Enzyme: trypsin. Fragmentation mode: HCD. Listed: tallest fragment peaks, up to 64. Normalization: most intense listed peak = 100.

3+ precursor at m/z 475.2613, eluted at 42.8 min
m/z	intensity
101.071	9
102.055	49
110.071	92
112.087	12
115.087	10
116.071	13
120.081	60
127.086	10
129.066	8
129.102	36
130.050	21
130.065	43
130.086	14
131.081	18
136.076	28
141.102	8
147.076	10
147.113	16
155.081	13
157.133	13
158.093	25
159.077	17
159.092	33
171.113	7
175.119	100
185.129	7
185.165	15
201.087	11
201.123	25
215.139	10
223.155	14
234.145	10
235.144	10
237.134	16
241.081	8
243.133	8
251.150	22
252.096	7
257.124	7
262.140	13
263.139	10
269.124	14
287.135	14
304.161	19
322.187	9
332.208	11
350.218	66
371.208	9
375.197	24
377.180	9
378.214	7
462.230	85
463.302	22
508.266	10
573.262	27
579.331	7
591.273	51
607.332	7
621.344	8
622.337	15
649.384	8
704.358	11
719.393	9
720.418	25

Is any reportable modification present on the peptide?
No, nothing to report.

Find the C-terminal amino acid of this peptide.
Arginine, symbol R.

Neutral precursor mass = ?
1422.762 Da, from (m/z − 1.00728) × 3.

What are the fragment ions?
{"y1": 175.119, "y2": 304.161, "y3": 375.197, "y4": 462.230, "y5": 591.273, "y6": 704.358, "b3": 350.218, "b4": 463.302, "b5": 649.384, "b6": 720.418, "y1-NH3": 158.093, "y2-NH3": 287.135, "y5-H2O": 573.262, "b3-H2O": 332.208, "a2": 185.165, "internal-SA-CO": 131.081, "internal-AL-CO": 157.133, "internal-SA": 159.077, "internal-AL": 185.129, "internal-AE": 201.087, "internal-LE-CO": 215.139, "internal-HL-CO": 223.155, "internal-VH": 237.134, "internal-LE": 243.133, "internal-HL": 251.150, "internal-LWA": 371.208, "internal-HLWA": 508.266, "immonium E": 102.055, "immonium H": 110.071, "immonium R-NH3": 112.087, "immonium W": 159.092}

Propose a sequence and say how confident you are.
LVHLWALESAER - very strong, 99%

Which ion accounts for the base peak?
At m/z 175.119 the ion is y1, which denotes the last residue (R), charge 1+.

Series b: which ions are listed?
b3, b4, b5 and b6.